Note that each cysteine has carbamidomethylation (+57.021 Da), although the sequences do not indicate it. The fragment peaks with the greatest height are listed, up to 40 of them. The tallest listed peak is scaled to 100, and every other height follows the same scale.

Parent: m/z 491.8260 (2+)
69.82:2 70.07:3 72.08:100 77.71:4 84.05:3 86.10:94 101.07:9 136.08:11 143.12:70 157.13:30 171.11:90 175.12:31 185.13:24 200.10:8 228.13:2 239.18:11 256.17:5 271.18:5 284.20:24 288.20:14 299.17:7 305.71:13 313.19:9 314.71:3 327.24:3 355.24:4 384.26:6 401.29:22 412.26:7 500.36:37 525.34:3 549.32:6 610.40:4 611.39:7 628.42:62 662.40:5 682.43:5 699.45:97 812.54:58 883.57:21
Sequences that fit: {"VALAQVLIR": "99%"}
Mods: none
Chemical formula: C45H83N13O11
Share of listed intensity explained: 93%
Cleavages seen: 8 of 8
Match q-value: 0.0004
Stretches of unproven order: none
Peaks accounted for:
Imm-V	72.08
Imm-Q-NH3	84.05
Imm-L/I	86.10
Imm-Q	101.07
a2	143.12
int(AL-CO)	157.13
b2	171.11
y1	175.12
int(AL)	185.13
int(AQ)	200.10
int(QV)	228.13
int(ALA)	256.17
y2-NH3	271.18
b3	284.20
y2	288.20
int(AQV)	299.17
int(LAQ)	313.19
y5++	314.71
a4	327.24
b4	355.24
y3-NH3	384.26
y3	401.29
int(LAQV)	412.26
y4	500.36
y5-NH3	611.39
y5	628.42
y6-NH3	682.43
y6	699.45
y7	812.54
y8	883.57

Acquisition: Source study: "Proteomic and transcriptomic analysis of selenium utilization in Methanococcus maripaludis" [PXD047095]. The sample is from Methanococcus maripaludis. Sample conditions: strain: JJ (DSM 2067); genome: CP026606; material: cells; medium: McSe medium. Digestion enzyme: trypsin. Fragment spectra were generated by HCD and measured on Q Exactive.